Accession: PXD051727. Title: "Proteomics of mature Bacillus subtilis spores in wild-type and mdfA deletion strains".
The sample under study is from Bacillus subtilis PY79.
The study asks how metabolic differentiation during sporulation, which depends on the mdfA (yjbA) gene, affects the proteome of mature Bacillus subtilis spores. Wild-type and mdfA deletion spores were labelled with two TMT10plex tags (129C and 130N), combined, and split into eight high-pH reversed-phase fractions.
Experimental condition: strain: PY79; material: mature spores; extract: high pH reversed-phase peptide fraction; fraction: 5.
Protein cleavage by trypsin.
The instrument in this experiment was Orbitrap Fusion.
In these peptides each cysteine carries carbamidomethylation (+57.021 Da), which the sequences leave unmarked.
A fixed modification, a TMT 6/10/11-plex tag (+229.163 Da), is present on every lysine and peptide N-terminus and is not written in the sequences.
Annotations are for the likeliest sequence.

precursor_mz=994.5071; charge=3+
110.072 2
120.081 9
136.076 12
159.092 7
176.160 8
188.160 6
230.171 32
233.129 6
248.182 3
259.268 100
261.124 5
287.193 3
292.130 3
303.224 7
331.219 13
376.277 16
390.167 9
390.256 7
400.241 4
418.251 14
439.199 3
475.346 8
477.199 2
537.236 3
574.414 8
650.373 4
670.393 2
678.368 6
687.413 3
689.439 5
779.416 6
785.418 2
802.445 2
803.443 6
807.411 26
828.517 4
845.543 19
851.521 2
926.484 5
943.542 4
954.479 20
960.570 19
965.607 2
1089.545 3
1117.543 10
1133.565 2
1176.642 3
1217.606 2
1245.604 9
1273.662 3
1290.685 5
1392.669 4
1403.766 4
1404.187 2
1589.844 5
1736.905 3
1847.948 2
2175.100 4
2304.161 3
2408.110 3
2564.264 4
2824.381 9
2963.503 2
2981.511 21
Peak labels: 120.081 imm F, 136.076 imm Y, 159.092 imm W, 230.171 whole tag, 233.129 PY-CO internal, 261.124 PY internal, 292.130 YQ internal, 303.224 a1, 331.219 b1, 376.277 y1, 390.167 PYE internal, 390.256 a2, 400.241 b2-H2O, 418.251 b2, 439.199 FYQ internal, 475.346 y2, 477.199 SPYE internal, 537.236 PYEF internal, 574.414 y3, 650.373 a4, 678.368 b4, 689.439 y4, 779.416 a5, 807.411 b5, 828.517 y5-NH3, 845.543 y5, 926.484 a6, 943.542 y6-NH3, 954.479 b6, 960.570 y6, 1089.545 a7, 1117.543 b7, 1176.642 y8, 1217.606 a8, 1245.604 b8, 1273.662 y9-NH3, 1290.685 y9, 1392.669 b9, 1403.766 y10, 1589.844 y11, 1847.948 y13-NH3, 2175.100 y15, 2304.161 y16, 2408.110 b17, 2564.264 y18, 2981.511 prec
Sequence: TSPYEFYQFWINTDDRDVVK
Conf.: 0.99
Modified residues: only the fixed ones; Elemental formula: C133[13C]8H203N29[15N]2O40; Precursor error: -0.6 ppm; Bond coverage: 17 of 19; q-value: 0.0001; From protein: Tyrosine--tRNA ligase 1 (tyrS1, P22326); Protein's organism: Bacillus subtilis; Order not shown by the fragments: P3-Y4, T13-D14